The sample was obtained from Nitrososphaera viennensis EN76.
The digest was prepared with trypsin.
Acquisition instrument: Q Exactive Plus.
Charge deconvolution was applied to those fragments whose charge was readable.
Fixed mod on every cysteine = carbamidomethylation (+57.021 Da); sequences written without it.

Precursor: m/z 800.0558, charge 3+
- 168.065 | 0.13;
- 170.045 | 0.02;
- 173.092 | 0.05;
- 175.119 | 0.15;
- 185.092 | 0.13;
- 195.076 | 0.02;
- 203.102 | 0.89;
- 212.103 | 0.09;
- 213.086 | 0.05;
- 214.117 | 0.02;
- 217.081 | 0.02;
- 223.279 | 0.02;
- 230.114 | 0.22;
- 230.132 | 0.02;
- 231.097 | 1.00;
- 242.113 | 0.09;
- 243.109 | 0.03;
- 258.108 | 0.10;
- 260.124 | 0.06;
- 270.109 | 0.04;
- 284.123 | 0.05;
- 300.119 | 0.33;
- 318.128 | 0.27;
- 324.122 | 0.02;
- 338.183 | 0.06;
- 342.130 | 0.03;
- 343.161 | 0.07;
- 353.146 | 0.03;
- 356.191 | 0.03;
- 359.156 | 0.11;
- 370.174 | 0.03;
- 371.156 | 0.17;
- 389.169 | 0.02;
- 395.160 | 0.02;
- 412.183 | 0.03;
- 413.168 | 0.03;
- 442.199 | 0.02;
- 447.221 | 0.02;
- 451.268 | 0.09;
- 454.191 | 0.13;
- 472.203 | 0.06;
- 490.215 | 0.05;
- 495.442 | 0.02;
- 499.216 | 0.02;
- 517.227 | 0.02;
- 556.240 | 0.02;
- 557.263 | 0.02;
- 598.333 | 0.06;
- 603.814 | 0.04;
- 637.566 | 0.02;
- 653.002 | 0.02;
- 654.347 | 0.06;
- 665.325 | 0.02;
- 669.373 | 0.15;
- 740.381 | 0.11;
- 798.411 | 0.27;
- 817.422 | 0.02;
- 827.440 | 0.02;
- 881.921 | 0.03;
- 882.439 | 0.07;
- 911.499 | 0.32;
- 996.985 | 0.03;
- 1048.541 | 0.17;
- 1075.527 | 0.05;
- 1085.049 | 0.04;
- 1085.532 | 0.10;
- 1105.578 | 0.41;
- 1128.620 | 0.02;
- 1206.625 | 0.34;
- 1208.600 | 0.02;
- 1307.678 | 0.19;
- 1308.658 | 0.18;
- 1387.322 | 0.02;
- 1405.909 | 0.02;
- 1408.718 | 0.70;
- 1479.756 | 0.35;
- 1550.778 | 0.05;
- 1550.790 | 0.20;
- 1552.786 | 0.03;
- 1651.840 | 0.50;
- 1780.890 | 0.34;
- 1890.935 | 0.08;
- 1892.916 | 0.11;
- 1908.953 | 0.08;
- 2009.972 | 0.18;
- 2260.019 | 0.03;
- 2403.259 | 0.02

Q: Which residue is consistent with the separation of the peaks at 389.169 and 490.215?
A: Peak-to-peak difference 101.046; matches threonine (T), residue mass 101.048.

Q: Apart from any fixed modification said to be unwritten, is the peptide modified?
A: None.

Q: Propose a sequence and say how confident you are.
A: TESATQETAATTTGHLEAFLYR
Chance of being right: 99%

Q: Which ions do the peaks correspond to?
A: {"y1": 175.12, "y2": 338.18, "y3": 451.27, "y4": 598.33, "y5": 669.37, "y6": 798.41, "y7": 911.50, "y8": 1048.54, "y9": 1105.58, "y10": 1206.63, "y10(2+)": 603.81, "y11": 1307.68, "y11(2+)": 654.35, "y12": 1408.72, "y13": 1479.76, "y13(2+)": 740.38, "y14": 1550.79, "y15": 1651.84, "y16": 1780.89, "y17": 1908.95, "y18": 2009.97, "b2": 231.10, "b3": 318.13, "b4": 389.17, "b5": 490.22, "y15-18(2+)": 817.42, "y16-17(2+)": 882.44, "y17-18": 1890.94, "y18-17(2+)": 996.99, "y20-18(2+)": 1075.53, "b2-18": 213.09, "b3-18": 300.12, "b4-18": 371.16, "b5-18": 472.20, "a2": 203.10, "internal-AT": 173.09, "internal-TQ-18": 212.10, "internal-ES": 217.08, "internal-TQ": 230.11, "internal-SAT-18": 242.11, "internal-QE": 258.11, "internal-SAT": 260.12, "internal-TQE": 359.16}

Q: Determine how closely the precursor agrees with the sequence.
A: The calculated value is m/z 800.0556, and the resulting error is +0.3 ppm.

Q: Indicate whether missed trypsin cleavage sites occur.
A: No missed sites.

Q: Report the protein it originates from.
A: DUF1428 domain-containing protein (NVIE_014490, A0A060HK66), residues 7 to 28.

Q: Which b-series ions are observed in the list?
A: b2, b3, b4 and b5.